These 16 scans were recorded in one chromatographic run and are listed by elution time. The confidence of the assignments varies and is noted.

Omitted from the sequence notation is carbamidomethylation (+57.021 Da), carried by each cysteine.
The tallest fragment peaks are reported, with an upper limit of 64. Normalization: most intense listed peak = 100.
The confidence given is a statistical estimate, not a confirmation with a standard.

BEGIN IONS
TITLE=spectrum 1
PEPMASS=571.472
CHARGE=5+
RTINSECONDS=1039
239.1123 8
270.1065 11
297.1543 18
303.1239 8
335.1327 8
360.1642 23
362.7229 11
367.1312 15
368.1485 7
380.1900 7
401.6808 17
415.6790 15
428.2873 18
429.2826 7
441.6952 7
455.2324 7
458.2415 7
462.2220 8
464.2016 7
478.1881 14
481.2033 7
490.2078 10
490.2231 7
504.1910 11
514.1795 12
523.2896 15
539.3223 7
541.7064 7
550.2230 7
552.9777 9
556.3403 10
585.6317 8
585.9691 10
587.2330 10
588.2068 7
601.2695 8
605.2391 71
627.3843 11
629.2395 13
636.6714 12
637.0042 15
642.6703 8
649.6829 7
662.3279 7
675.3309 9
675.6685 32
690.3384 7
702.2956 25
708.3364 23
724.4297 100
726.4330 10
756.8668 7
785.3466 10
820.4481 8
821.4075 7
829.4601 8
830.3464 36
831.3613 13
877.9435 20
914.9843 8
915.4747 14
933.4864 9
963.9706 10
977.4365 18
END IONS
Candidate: THNHDPQPGDPNSRPSS(+79.97)PKPAQPALK
Match confidence: 0.55
Also possible: THNHDPQPGDPNSRPS(+79.97)SPKPAQPALK 0.15; THNHDPQPGDPNS(+79.97)RPSSPKPAQPALK 0.15
From protein: Epidermal growth factor receptor kinase substrate 8-like protein 3 (EPS8L3, Q8TE67)
Protein positions: 429-454
Precursor neutral mass: 2852.324 Da
Fragment matches, taking the likeliest candidate: 239.1123: b2, 270.1065: internal-PGD, 297.1543: internal-PAQ, 303.1239: b5 2+, 362.7229: y7 2+, 367.1312: internal-NHD, 380.1900: internal-PQPG, 415.6790: b7 2+, 428.2873: y4, 455.2324: internal-PNSR, 464.2016: b8 2+, 481.2033: internal-PGDPN, 490.2078: b4, 504.1910: internal-HNHD, 539.3223: y5-NH3, 541.7064: b10-NH3 2+, 550.2230: b10 2+, 556.3403: y5, 585.6317: y16 3+, 585.9691: y16 3+ isotope, 587.2330: b5-H2O, 588.2068: b5-NH3, 605.2391: b5, 627.3843: y6, 675.3309: y19 3+, 702.2956: b6, 724.4297: y7, 830.3464: b7, 877.9435: y16 2+, 914.9843: y18-H3PO4 2+, 963.9706: y18 2+

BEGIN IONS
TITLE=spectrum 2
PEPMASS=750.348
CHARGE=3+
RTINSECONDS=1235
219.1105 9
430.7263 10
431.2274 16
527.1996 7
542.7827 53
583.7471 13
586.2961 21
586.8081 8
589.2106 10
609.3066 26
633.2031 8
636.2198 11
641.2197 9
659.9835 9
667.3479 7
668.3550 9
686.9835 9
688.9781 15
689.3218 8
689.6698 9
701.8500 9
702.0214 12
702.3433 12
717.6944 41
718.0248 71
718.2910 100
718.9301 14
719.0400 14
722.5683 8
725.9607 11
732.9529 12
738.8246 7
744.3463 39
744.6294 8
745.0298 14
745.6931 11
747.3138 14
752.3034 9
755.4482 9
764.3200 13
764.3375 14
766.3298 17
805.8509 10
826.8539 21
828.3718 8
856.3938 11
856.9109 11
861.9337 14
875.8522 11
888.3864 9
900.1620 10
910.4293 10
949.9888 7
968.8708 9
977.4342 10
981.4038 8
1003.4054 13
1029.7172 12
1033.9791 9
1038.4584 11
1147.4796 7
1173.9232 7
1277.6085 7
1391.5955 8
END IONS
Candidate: S(+79.97)PSGLRSPSESPQHIAHPER
Match confidence: 0.60
Also possible: SPSGLRS(+79.97)PSESPQHIAHPER 0.15; SPS(+79.97)GLRSPSESPQHIAHPER 0.10
From protein: Zinc finger FYVE domain-containing protein 26 (ZFYVE26, Q68DK2)
Protein positions: 609-628
Precursor neutral mass: 2248.022 Da
Fragment matches, taking the likeliest candidate: 542.7827: y9 2+, 586.2961: y10 2+, 609.3066: y5, 667.3479: b7-H3PO4, 717.6944: precursor-H3PO4 3+, 718.0248: precursor-H3PO4 3+ isotope, 744.3463: precursor-H2O 3+, 747.3138: b7-H2O, 764.3375: b14 2+, 856.3938: b16 2+, 1147.4796: b11-H2O

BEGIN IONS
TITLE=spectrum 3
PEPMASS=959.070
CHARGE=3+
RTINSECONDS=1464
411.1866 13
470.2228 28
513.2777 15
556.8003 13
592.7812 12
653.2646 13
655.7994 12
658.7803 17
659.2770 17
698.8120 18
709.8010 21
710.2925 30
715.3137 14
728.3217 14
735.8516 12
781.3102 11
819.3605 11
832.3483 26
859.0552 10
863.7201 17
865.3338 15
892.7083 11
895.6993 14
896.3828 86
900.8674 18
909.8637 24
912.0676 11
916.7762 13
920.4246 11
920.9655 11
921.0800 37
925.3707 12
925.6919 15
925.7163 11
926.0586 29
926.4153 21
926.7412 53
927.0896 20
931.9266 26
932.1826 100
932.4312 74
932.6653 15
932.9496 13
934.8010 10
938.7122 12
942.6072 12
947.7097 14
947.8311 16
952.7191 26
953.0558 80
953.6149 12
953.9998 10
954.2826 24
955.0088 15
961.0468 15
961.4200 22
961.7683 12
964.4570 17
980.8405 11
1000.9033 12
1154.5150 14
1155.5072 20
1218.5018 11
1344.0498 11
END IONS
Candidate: TS(+79.97)PTTPEASATNS(+79.97)PCTSKPATPAPSEK
Match confidence: 0.25
Also possible: TSPTT(+79.97)PEASATNS(+79.97)PCTSKPATPAPSEK 0.15
Precursor neutral mass: 2874.188 Da
Fragment matches, taking the likeliest candidate: 470.2228: b5-H3PO4, 513.2777: y10 2+, 556.8003: y11 2+, 819.3605: y15 2+, 865.3338: b8, 926.4153: precursor-H3PO4 3+, 953.0558: precursor-H2O 3+, 1154.5150: y22 2+

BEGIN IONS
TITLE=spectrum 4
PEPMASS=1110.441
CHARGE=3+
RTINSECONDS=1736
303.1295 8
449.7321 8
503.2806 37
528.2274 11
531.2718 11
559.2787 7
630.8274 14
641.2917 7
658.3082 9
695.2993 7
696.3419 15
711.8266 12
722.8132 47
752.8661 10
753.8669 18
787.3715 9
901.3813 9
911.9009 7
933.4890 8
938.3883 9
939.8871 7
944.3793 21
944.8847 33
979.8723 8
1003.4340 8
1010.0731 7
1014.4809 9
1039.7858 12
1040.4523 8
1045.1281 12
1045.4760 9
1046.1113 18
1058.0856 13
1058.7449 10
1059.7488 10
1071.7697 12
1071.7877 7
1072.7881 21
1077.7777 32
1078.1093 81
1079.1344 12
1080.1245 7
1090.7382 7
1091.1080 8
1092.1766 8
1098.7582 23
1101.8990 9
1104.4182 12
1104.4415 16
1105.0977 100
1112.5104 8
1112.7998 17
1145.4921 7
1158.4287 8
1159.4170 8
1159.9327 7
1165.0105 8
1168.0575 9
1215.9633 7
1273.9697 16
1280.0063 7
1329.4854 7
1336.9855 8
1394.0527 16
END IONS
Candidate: GTGSGGQLQDLDCS(+79.97)S(+79.97)SDDEGAAQNSTKPSATK
Match confidence: 0.20
Also possible: GTGSGGQLQDLDCSS(+79.97)S(+79.97)DDEGAAQNSTKPSATK 0.20; GTGSGGQLQDLDCS(+79.97)SS(+79.97)DDEGAAQNSTKPSATK 0.15
Precursor neutral mass: 3328.301 Da
Fragment matches, taking the likeliest candidate: 303.1295: b4, 503.2806: y5, 630.8274: y13 2+, 641.2917: b8-NH3, 658.3082: b8, 752.8661: y15 2+, 933.4890: y9, 1014.4809: b11, 1077.7777: precursor-H3PO4 3+, 1078.1093: precursor-H3PO4 3+ isotope, 1104.4415: precursor-H2O 3+, 1158.4287: y21 2+

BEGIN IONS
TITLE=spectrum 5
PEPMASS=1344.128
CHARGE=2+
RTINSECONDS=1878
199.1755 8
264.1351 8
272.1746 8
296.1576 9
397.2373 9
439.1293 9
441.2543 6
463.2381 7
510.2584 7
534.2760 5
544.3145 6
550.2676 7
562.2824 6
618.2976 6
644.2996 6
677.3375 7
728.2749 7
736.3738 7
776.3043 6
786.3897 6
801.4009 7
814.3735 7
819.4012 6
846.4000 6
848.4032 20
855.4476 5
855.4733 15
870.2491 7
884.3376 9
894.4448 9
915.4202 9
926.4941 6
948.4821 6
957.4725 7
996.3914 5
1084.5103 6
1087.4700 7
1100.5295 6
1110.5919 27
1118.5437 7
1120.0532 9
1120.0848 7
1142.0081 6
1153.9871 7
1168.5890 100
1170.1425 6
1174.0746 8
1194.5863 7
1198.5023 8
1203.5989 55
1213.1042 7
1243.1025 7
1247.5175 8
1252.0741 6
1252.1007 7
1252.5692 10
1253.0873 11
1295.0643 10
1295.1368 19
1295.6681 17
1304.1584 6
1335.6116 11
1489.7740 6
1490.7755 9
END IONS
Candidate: S(+79.97)PSPPTQHTGQPPGQPSAPSQLSAPR
Match confidence: 0.80
Also possible: SPS(+79.97)PPTQHTGQPPGQPSAPSQLSAPR 0.10
From protein: Rho GTPase-activating protein 17 (ARHGAP17, Q68EM7)
Protein positions: 674-699
Precursor neutral mass: 2686.241 Da
Fragment matches, taking the likeliest candidate: 272.1746: y2, 296.1576: internal-PPT, 677.3375: b7-H3PO4, 736.3738: y15-H2O 2+, 814.3735: b8-H3PO4, 855.4733: y8, 915.4202: b9-H3PO4, 926.4941: y9, 948.4821: y19-NH3 2+, 996.3914: b9-NH3, 1100.5295: b11-H3PO4, 1110.5919: y11, 1120.0532: y22 2+, 1168.5890: y23 2+, 1198.5023: b11, 1203.5989: y24-NH3 2+, 1252.1007: y25-NH3 2+, 1295.1368: precursor-H3PO4 2+, 1295.6681: y13, 1335.6116: precursor-NH3 2+, 1489.7740: y15, 1490.7755: y15 isotope

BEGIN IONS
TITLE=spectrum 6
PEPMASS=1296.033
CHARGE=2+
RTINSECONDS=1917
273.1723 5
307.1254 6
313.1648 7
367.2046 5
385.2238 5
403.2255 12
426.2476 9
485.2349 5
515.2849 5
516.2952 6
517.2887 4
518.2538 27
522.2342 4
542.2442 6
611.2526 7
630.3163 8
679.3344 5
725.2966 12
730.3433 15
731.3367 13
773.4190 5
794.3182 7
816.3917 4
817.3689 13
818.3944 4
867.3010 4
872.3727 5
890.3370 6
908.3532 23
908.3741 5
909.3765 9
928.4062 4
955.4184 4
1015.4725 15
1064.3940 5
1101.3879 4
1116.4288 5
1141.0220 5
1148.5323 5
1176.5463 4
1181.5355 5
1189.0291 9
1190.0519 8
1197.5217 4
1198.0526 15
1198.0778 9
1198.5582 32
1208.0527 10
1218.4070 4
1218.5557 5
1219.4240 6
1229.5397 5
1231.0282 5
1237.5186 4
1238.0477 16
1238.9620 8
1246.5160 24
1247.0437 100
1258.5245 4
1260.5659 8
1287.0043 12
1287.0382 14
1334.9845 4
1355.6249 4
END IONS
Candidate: SRS(+79.97)LSNS(+79.97)NPDISGTPTSPDDEVR
Match confidence: 0.55
Also possible: S(+79.97)RSLSNS(+79.97)NPDISGTPTSPDDEVR 0.30; SRSLS(+79.97)NS(+79.97)NPDISGTPTSPDDEVR 0.10
From protein: Dedicator of cytokinesis protein 7 (DOCK7, Q96N67)
Protein positions: 894-916
Precursor neutral mass: 2590.051 Da
Fragment matches, taking the likeliest candidate: 313.1648: b3-H3PO4, 385.2238: y3-H2O, 403.2255: y3, 426.2476: b4-H3PO4, 518.2538: y4, 611.2526: b5, 725.2966: b6, 730.3433: y6, 794.3182: b7-H3PO4, 817.3689: y7, 908.3532: b8-H3PO4, 1015.4725: y9, 1218.4070: b10, 1247.0437: precursor-H3PO4 2+, 1260.5659: y12, 1287.0382: precursor-H2O 2+, 1355.6249: y13-H2O

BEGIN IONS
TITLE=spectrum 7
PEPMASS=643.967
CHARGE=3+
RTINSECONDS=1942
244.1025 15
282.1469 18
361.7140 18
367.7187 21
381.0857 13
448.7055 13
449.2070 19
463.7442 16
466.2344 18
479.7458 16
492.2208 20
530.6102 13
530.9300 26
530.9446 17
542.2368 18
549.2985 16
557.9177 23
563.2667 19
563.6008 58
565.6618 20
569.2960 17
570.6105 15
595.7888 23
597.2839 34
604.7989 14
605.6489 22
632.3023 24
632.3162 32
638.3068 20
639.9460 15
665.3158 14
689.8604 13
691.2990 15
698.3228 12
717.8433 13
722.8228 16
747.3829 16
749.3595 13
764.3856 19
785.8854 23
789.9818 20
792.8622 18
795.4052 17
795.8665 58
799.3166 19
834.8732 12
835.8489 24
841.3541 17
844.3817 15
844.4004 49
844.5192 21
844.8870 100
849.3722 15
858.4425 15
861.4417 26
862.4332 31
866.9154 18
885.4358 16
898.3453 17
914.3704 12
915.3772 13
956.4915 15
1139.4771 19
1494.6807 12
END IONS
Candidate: ELPPRPDS(+79.97)PPSAGPAAYK
Match confidence: 0.90
Share of listed intensity explained: 17%
Cleavages seen: 6 of 17
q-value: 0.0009
From protein: Hypermethylated in cancer 1 protein (HIC1, Q14526)
Protein positions: 263-280
Precursor neutral mass: 1928.879 Da
Fragment matches: 479.7458: y10 2+, 549.2985: y5, 638.3068: precursor-NH3 3+, 691.2990: b13 2+, 764.3856: y8, 795.4052: y16-H3PO4 2+, 795.8665: y15 2+, 844.4004: y16 2+, 861.4417: y9

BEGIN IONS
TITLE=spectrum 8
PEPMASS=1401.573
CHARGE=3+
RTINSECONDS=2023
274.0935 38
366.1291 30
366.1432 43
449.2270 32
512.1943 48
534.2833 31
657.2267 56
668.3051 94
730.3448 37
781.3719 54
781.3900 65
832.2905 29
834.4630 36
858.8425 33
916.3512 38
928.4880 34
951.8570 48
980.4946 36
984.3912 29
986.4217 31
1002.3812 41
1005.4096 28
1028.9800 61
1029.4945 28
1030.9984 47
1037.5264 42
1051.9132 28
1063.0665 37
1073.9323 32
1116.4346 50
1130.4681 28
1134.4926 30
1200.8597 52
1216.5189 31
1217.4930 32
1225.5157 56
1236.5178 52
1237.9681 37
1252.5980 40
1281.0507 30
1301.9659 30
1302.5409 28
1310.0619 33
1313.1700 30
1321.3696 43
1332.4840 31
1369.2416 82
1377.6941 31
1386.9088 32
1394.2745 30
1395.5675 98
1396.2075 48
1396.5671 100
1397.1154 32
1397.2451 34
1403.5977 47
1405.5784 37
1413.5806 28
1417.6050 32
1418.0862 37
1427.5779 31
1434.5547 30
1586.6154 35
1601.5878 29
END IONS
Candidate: FTGYQAIQQQSSSETEGEGGNTADASS(+79.97)EEEGDRVEEDGK
Match confidence: 0.35
Also possible: FTGYQAIQQQSSSETEGEGGNTADAS(+79.97)SEEEGDRVEEDGK 0.25
Precursor neutral mass: 4201.697 Da
Fragment matches, taking the likeliest candidate: 668.3051: b6, 781.3900: b7, 858.8425: y15 2+, 916.3512: y16 2+, 951.8570: y17 2+, 1002.3812: y18 2+, 1116.4346: y21 2+, 1252.5980: b11, 1395.5675: precursor-H2O 3+

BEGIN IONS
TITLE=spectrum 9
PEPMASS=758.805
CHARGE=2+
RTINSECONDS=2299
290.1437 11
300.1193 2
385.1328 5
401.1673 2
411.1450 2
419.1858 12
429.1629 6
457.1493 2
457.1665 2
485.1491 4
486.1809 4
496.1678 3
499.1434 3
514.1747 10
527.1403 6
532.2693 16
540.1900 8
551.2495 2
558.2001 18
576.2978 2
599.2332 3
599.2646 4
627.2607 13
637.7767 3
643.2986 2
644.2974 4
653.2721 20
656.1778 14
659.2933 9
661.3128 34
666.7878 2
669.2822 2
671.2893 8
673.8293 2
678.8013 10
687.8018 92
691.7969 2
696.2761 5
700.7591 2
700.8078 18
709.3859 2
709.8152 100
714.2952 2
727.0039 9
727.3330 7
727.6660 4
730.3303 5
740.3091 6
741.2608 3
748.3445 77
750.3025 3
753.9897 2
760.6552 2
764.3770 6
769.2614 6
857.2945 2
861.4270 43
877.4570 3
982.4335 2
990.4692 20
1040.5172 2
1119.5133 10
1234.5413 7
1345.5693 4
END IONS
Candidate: TT(+79.97)DEELSELEDR
Match confidence: 0.70
Also possible: T(+79.97)TDEELSELEDR 0.25
From protein: Melanophilin (MLPH, Q9BV36)
Protein positions: 457-468
Precursor neutral mass: 1515.595 Da
Fragment matches, taking the likeliest candidate: 290.1437: y2, 300.1193: b3-H3PO4, 419.1858: y3, 429.1629: b4-H3PO4, 499.1434: a4, 527.1403: b4, 532.2693: y4, 551.2495: y9-H2O 2+, 558.2001: b5-H3PO4, 643.2986: y5-H2O, 656.1778: b5, 659.2933: y11-H3PO4 2+, 661.3128: y5, 671.2893: b6-H3PO4, 709.8152: precursor-H3PO4 2+, 730.3303: y6-H2O, 748.3445: y6, 769.2614: b6, 861.4270: y7, 990.4692: y8, 1119.5133: y9, 1234.5413: y10

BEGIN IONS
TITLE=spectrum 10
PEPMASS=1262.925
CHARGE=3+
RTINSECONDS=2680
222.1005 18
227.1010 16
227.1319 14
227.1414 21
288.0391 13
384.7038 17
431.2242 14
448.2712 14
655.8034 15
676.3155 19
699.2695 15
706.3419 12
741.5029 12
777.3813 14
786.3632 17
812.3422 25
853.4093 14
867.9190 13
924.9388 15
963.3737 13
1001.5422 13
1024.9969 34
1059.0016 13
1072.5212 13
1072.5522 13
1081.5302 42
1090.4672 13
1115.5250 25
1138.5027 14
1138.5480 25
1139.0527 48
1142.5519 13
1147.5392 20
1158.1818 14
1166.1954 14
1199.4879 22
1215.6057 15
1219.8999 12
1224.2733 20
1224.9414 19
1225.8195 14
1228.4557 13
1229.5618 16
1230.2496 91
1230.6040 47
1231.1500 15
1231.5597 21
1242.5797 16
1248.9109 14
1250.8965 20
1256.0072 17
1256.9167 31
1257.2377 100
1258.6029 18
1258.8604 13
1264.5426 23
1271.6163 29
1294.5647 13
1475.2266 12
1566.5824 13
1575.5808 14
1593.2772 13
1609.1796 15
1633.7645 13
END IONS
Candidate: (-17.03)-QHSNPGHAGPFPVVSVHNTTINPTS(+79.97)PTTATMANANR
Match confidence: 0.45
Also possible: TS(+79.97)SPVYPAAYGAPLTSPEPSQPPCAVCIGHRDAPR 0.05; (-17.03)-QHSNPGHAGPFPVVS(+79.97)VHNTTINPTSPTTATMANANR 0.05
Precursor neutral mass: 3785.753 Da
Fragment matches, taking the likeliest candidate: 676.3155: y6, 777.3813: y7, 812.3422: b8, 1072.5212: b21-NH3 2+, 1147.5392: y11, 1230.2496: precursor-H3PO4 3+, 1256.9167: precursor-H2O 3+, 1257.2377: precursor-NH3 3+, 1271.6163: b25-H3PO4 2+

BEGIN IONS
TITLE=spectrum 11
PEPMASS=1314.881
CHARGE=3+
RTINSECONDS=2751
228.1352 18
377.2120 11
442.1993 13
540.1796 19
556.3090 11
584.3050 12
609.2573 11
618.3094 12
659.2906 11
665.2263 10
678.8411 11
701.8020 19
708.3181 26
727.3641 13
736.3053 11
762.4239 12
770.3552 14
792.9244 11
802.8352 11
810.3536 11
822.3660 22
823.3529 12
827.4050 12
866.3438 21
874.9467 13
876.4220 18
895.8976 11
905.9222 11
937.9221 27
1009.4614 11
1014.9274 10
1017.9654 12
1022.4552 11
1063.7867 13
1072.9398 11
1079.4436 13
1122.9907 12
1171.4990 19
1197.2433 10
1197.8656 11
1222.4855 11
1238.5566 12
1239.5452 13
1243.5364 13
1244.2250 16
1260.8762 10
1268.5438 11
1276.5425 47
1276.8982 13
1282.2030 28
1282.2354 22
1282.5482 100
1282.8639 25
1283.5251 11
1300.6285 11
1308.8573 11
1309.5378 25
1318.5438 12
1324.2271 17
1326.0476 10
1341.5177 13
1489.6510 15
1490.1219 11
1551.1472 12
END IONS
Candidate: RTS(+79.97)DPSAAVNHVSS(+79.97)TTSLGENYEDDDLVNSDEVMK
Match confidence: 0.10
Also possible: RTS(+79.97)DPSAAVNHVS(+79.97)STTSLGENYEDDDLVNSDEVMK 0.10; RTS(+79.97)DPSAAVNHVSSTTS(+79.97)LGENYEDDDLVNSDEVMK 0.05; RT(+79.97)SDPSAAVNHVSS(+79.97)TTSLGENYEDDDLVNSDEVMK 0.05
Precursor neutral mass: 3941.621 Da
Fragment matches, taking the likeliest candidate: 442.1993: b4-H3PO4, 540.1796: b4, 701.8020: b13 2+, 708.3181: y6, 736.3053: b14-H3PO4 2+, 822.3660: y7, 866.3438: b8, 1014.9274: b19 2+, 1079.4436: b10, 1282.2354: precursor-H3PO4 3+, 1308.8573: precursor-H2O 3+

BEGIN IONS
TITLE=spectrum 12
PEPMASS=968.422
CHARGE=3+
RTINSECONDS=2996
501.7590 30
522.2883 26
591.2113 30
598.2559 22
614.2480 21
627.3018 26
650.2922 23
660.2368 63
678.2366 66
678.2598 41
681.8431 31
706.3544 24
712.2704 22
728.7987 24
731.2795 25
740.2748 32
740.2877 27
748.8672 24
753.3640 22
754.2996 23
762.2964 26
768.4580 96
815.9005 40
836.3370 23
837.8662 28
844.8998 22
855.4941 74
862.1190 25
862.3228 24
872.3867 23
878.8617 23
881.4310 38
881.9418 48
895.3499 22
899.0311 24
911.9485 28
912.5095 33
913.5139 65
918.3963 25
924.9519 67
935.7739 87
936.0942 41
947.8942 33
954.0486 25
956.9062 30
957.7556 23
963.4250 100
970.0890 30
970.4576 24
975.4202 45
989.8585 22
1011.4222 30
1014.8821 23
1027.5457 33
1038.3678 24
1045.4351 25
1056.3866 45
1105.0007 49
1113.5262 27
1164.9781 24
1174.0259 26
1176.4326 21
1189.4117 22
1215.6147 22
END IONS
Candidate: M(+15.99)QNNSSPSIS(+79.97)PNTSFTSDGSPSPLGGIK
Match confidence: 0.75
Also possible: M(+15.99)QNNSS(+79.97)PSISPNTSFTSDGSPSPLGGIK 0.05
Precursor neutral mass: 2902.244 Da
Fragment matches, taking the likeliest candidate: 591.2113: b5, 614.2480: b6-CH4SO, 660.2368: b6-H2O, 678.2598: b6, 681.8431: y14 2+, 768.4580: y8, 855.4941: y9, 862.3228: b8, 881.4310: y18 2+, 912.5095: y10, 935.7739: precursor-H3PO4 3+, 975.4202: b9, 1027.5457: y11, 1105.0007: y22-NH3 2+, 1113.5262: y22 2+, 1215.6147: y13

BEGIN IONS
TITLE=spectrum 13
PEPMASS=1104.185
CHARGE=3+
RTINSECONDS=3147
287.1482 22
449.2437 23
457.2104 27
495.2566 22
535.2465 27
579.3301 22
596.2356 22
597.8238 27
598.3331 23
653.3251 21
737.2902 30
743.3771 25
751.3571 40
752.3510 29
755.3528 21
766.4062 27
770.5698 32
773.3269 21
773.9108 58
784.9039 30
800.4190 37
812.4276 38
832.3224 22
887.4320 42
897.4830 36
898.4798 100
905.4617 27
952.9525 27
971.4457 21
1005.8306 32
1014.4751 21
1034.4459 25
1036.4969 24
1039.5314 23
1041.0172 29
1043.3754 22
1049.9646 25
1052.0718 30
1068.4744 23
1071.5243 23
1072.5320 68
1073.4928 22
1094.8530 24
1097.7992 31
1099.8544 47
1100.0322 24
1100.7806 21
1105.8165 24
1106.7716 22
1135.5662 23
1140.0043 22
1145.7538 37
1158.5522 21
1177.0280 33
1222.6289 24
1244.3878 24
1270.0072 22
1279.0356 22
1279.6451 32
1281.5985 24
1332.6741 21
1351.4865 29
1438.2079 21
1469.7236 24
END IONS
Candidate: AEPPASPTPPS(+79.97)PPPPPS(+79.97)PPASPSLPPAGAIDTR
Match confidence: 0.50
Precursor neutral mass: 3309.533 Da
Fragment matches: 449.2437: y9 2+, 535.2465: b6-H2O, 597.8238: y12 2+, 751.3571: b8, 773.9108: y16 2+, 800.4190: y8, 897.4830: y9, 905.4617: y19-H3PO4 2+, 1014.4751: b11-H3PO4, 1071.5243: precursor-H3PO4 3+, 1100.0322: y22 2+

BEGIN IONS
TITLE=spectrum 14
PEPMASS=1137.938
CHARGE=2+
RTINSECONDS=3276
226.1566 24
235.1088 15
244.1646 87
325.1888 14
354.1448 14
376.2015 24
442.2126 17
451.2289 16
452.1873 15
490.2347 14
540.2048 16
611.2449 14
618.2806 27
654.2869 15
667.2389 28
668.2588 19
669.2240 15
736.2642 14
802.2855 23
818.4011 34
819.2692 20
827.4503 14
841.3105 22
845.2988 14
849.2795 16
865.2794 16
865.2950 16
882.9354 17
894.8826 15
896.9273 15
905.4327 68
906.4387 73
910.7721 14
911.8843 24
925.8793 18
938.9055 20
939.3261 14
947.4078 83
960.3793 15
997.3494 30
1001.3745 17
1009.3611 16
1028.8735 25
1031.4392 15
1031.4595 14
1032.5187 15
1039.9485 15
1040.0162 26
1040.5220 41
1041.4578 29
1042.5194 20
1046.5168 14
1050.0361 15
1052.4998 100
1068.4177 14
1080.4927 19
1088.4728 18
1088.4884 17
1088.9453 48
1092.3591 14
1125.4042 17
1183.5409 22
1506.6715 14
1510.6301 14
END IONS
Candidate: S(+79.97)VASNQS(+79.97)EMEFSSLQDMPK
Match confidence: 0.60
Also possible: SVAS(+79.97)NQS(+79.97)EMEFSSLQDMPK 0.40
From protein: Cell cycle and apoptosis regulator protein 2 (CCAR2, Q8N163)
Protein positions: 675-693
Precursor neutral mass: 2273.861 Da
Fragment matches, taking the likeliest candidate: 244.1646: y2, 490.2347: y4, 618.2806: y5, 667.2389: b6, 736.2642: b7-H3PO4, 818.4011: y7, 865.2950: b8-H3PO4, 905.4327: y8, 906.4387: y8 isotope, 960.3793: y16-H2O 2+, 1052.4998: y9, 1088.9453: precursor-H3PO4 2+, 1510.6301: y13-H3PO4

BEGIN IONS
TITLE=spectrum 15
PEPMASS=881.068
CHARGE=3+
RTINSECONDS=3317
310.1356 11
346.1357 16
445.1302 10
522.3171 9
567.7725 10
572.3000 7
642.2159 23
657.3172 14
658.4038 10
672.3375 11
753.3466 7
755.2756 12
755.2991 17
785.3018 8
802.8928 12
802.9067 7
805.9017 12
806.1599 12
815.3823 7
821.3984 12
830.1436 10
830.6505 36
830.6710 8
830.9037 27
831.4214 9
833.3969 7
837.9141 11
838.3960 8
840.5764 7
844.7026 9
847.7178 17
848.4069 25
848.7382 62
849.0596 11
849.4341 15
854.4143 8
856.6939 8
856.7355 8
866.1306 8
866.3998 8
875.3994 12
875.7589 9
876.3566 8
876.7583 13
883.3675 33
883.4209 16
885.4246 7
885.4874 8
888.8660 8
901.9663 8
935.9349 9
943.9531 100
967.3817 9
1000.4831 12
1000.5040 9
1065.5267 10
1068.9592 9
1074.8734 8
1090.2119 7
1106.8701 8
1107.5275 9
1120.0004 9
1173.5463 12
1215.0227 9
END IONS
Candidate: T(+79.97)PSFELPDASERPPTYCELVPR
Match confidence: 0.40
Also possible: TPS(+79.97)FELPDASERPPTYCELVPR 0.15
Precursor neutral mass: 2640.182 Da
Fragment matches, taking the likeliest candidate: 642.2159: b5, 657.3172: b6-H3PO4, 755.2991: b6, 837.9141: y14 2+, 848.4069: precursor-H3PO4 3+, 848.7382: precursor-H3PO4 3+ isotope, 875.3994: precursor-NH3 3+, 943.9531: y16 2+, 967.3817: b8, 1000.5040: y17 2+, 1173.5463: y20-NH3 2+

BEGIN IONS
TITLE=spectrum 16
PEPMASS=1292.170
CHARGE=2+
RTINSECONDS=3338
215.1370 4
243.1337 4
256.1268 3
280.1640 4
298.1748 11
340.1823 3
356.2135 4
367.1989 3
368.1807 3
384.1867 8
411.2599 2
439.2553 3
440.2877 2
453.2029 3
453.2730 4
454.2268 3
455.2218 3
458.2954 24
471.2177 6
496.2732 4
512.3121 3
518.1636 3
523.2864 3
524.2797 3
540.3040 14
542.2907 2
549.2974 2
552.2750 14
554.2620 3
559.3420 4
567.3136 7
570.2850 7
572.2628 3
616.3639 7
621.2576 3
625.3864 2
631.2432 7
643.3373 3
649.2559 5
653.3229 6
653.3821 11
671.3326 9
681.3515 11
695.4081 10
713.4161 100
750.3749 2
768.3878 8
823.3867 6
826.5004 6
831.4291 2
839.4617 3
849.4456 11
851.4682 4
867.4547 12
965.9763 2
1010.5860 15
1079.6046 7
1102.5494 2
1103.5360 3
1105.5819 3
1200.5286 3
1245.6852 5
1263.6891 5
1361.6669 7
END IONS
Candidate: IEIPVTPTGQSVPSS(+79.97)PSIPGTPTLK
Match confidence: 0.95
Share of listed intensity explained: 63%
Cleavages seen: 11 of 24
From protein: mRNA (2'-O-methyladenosine-N(6)-)-methyltransferase (PCIF1, Q9H4Z3)
Protein positions: 130-154
Precursor neutral mass: 2582.325 Da
Fragment matches: 215.1370: a2, 243.1337: b2, 256.1268: internal-PTG, 280.1640: internal-PVT-H2O, 298.1748: internal-PVT, 356.2135: b3, 384.1867: internal-PTGQ, 411.2599: internal-IPVT, 439.2553: internal-EIPV, 440.2877: y4-H2O, 453.2730: b4, 454.2268: internal-PGTPT, 458.2954: y4, 471.2177: internal-PTGQS, 496.2732: internal-PVTPT, 559.3420: y5, 567.3136: internal-PGTPTL, 570.2850: internal-PTGQSV, 616.3639: y6, 625.3864: a6, 649.2559: internal-PSS(+79.97)PSI, 653.3821: b6, 695.4081: y7-H2O, 713.4161: y7, 826.5004: y8, 965.9763: y19 2+, 1010.5860: y10, 1079.6046: y11-H3PO4, 1105.5819: b11-H2O, 1263.6891: y13-H3PO4, 1361.6669: y13

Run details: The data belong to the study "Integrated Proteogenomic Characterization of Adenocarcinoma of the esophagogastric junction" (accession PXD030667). Origin (species): Homo sapiens. Proteins were subjected to digestion with trypsin. What were the spectra measured on? autoflex.